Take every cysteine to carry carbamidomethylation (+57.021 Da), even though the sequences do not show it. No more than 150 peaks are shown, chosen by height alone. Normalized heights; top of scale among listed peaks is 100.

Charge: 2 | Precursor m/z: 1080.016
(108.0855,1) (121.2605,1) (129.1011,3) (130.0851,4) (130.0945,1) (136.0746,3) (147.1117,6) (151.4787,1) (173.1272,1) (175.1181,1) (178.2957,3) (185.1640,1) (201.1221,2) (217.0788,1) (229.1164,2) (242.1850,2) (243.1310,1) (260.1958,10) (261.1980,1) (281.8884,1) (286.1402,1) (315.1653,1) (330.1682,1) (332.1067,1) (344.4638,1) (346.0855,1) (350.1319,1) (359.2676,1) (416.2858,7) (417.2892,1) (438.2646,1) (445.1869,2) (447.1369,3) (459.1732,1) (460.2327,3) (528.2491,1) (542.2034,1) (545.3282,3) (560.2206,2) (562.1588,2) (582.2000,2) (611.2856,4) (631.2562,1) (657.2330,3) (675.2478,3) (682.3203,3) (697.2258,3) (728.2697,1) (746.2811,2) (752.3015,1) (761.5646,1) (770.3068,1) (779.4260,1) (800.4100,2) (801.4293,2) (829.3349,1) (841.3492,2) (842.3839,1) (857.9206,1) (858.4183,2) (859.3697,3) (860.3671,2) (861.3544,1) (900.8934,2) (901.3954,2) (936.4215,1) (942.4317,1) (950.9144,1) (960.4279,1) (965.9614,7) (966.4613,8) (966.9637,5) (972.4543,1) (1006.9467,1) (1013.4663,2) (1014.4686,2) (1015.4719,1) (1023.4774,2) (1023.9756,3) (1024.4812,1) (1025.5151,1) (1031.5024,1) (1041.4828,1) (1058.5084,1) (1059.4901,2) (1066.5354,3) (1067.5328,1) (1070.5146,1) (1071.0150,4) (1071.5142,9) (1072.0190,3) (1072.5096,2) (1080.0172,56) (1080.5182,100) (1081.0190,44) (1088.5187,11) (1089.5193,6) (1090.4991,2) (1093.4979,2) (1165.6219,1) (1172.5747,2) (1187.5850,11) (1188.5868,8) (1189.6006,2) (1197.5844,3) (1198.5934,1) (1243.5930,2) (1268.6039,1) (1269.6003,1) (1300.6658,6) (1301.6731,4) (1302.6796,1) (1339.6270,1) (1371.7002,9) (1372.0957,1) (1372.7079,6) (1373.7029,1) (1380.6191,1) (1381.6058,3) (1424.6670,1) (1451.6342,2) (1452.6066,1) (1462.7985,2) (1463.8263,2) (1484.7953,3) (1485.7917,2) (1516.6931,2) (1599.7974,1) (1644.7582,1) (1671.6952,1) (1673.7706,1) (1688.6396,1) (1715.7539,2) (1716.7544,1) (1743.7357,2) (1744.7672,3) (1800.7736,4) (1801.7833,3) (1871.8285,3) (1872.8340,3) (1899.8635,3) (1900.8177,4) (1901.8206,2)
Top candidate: LDTDDDLAIVGTEAYEGVIK with a sodium ion in place of a proton (+21.982 Da); the site is not settled (prob. 90%)
Protein match: S-layer protein (slp, Q6M088)
Location: 263-282
Species: Methanococcus maripaludis
Measured neutral mass: 2158.017 Da
Ions assigned: 129.1011 y1-H2O, 130.0851 y1-NH3, 136.0746 immonium Y, 147.1117 y1, 201.1221 a2, 217.0788 internal-DT, 229.1164 b2, 242.1850 y2-H2O, 260.1958 y2, 261.1980 y2+i, 286.1402 internal-EGV, 330.1682 b3, 332.1067 internal-DTD, 346.0855 internal-DDD, 350.1319 internal-YEG, 359.2676 y3, 416.2858 y4, 417.2892 y4+i, 445.1869 b4, 447.1369 internal-DTDD, 459.1732 internal-DDDL, 542.2034 b5-H2O, 545.3282 y5, 560.2206 b5, 657.2330 b6-H2O, 675.2478 b6, 770.3068 b7-H2O, 779.4260 y7, 800.4100 y15(2+), 841.3492 b8-H2O, 857.9206 y16(2+), 858.4183 y16(2+)+i, 859.3697 b8, 860.3671 b8+i, 965.9614 y18(2+), 966.4613 y18(2+)+i, 966.9637 y18(2+)+2i, 972.4543 b9, 1014.4686 y9-NH3, 1015.4719 y9-NH3+i, 1023.4774 y19(2+), 1023.9756 y19(2+)+i, 1024.4812 y19(2+)+2i, 1031.5024 y9, 1070.5146 y10-H2O, 1071.0150 parent-H2O(2+), 1071.5142 b10, 1072.5096 b10+i, 1080.0172 parent(2+), 1080.5182 parent(2+)+i, 1081.0190 parent(2+)+2i, 1088.5187 y10, 1089.5193 y10+i, 1187.5850 y11, 1188.5868 y11+i, 1189.6006 y11+2i, 1300.6658 y12, 1301.6731 y12+i, 1302.6796 y12+2i, 1371.7002 y13, 1372.7079 y13+i, 1373.7029 y13+2i, 1380.6191 b13, 1451.6342 b14, 1484.7953 y14, 1485.7917 y14+i, 1599.7974 y15, 1715.7539 a16, 1716.7544 a16+i, 1743.7357 b16, 1800.7736 b17, 1801.7833 b17+i, 1899.8635 b18

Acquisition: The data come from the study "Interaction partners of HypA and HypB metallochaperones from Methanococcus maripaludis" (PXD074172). The sample was taken from Methanococcus maripaludis. Protease used: trypsin. Mass spectrometer: Orbitrap Fusion Lumos.